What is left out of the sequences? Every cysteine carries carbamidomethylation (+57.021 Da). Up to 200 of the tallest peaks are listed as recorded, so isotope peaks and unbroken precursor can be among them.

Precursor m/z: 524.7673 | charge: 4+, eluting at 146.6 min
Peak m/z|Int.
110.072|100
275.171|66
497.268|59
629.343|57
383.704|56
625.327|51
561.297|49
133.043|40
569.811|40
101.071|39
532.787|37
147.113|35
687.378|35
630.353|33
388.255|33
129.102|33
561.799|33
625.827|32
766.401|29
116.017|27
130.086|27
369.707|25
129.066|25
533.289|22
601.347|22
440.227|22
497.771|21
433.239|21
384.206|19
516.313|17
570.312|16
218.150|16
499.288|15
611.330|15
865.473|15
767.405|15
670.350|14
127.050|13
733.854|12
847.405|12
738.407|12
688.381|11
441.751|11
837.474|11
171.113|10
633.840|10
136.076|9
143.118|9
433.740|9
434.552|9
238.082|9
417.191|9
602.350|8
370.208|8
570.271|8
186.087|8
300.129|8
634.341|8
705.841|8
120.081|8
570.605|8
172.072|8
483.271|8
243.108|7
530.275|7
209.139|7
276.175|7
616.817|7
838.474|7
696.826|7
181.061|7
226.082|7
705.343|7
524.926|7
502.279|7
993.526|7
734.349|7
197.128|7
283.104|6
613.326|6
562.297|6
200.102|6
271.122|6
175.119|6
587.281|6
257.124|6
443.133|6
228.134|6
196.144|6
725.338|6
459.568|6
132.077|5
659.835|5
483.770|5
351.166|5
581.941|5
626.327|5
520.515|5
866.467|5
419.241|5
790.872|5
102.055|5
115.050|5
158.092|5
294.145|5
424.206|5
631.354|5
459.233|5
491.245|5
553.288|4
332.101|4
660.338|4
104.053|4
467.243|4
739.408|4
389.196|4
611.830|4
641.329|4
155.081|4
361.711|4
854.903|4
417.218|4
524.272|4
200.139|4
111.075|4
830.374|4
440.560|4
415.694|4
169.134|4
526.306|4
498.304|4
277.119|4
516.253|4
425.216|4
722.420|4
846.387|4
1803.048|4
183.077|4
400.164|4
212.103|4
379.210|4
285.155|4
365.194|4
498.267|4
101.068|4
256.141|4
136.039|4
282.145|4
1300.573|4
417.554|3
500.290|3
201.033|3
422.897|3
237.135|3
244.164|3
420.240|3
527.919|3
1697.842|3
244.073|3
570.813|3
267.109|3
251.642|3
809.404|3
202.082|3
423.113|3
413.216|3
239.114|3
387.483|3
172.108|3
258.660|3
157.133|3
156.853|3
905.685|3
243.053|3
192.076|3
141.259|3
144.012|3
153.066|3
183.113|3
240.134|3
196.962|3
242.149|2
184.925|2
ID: MREIVHVQAGQCGNQIGAK
Reliability: near certain
Other candidates: none
Modified residues: only the fixed ones; Chemical formula: C86H146N30O27S2; Monoisotopic mass: 2095.0415 Da; Precursor error: -0.7 ppm; Explained intensity: 72%; Backbone bonds with an ion: 16 of 18; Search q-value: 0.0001; Neutral mass: 2095.040 Da
Marked peaks:
110.072  immonium H
275.171  y_3
497.268  b_8(2+)
629.343  b_5
383.704  b_6(2+)
625.327  b_11(2+)
561.297  b_10(2+)
133.043  immonium C(cam)
101.071  immonium Q
532.787  b_9(2+)
147.113  y_1
687.378  y_7
388.255  y_4
129.102  y_1-18
561.799  b_10(2+)+i
625.827  b_11(2+)+i
766.401  b_6
130.086  y_1-17
129.066  int. AG
533.289  b_9(2+)+i
601.347  a_5
497.771  b_8(2+)+i
433.239  b_7(2+)
384.206  b_6(2+)+i
516.313  y_5
218.150  y_2
499.288  y_5-17
611.330  b_5-18
865.473  b_7
767.405  b_6+i
670.350  y_7-17
733.854  b_13(2+)
847.405  y_8
738.407  a_6
688.381  y_7+i
837.474  a_7
171.113  int. IG
143.118  int. IG-28
433.740  b_7(2+)+i
417.191  b_3
602.350  a_5+i
370.208  int. QIGA
570.271  b_15(3+)
186.087  int. GQ
300.129  int. GNQ
705.841  b_12(2+)+i
570.605  b_15(3+)+i
172.072  int. GN
243.108  int. NQ
530.275  b_4
209.139  int. VH-28
276.175  y_3+i
616.817  b_11-17(2+)
838.474  a_7+i
696.826  b_12-17(2+)
705.343  b_12(2+)
502.279  a_4
993.526  b_8
613.326  y_6-17
562.297  b_10(2+)+2i
200.102  int. QA
271.122  b_2-17
257.124  int. QAG
228.134  int. VQ
725.338  b_13-17(2+)
626.327  b_11(2+)+2i
520.515  p-17(4+)
790.872  b_14(2+)
102.055  immonium E
158.092  int. GQ-28
424.206  y_8(2+)
332.101  int. CGN
104.053  immonium M
739.408  a_6+i
389.196  a_3
854.903  b_15(2+)
417.218  b_11(3+)
200.139  y_2-18
111.075  immonium H+i
830.374  y_8-17
415.694  y_8-17(2+)
498.304  int. REIV
846.387  b_15-17(2+)
400.164  b_3-17
365.194  int. HVQ
498.267  b_8(2+)+2i
256.141  b_6(3+)
417.554  b_11(3+)+i
500.290  y_5-17+i
237.135  int. VH
413.216  int. GNQI
172.108  int. QA-28
258.660  y_5(2+)
242.149  int. QI

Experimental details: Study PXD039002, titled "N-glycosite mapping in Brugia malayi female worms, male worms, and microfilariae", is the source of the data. Sampled organism(s): Brugia malayi. Experimental condition: material: whole worms; time: adult male; treatment: PNGase F deglycosylation in 18O water; extract: total tryptic peptides (no enrichment). The proteins were cleaved with trypsin. Acquisition instrument: Q Exactive.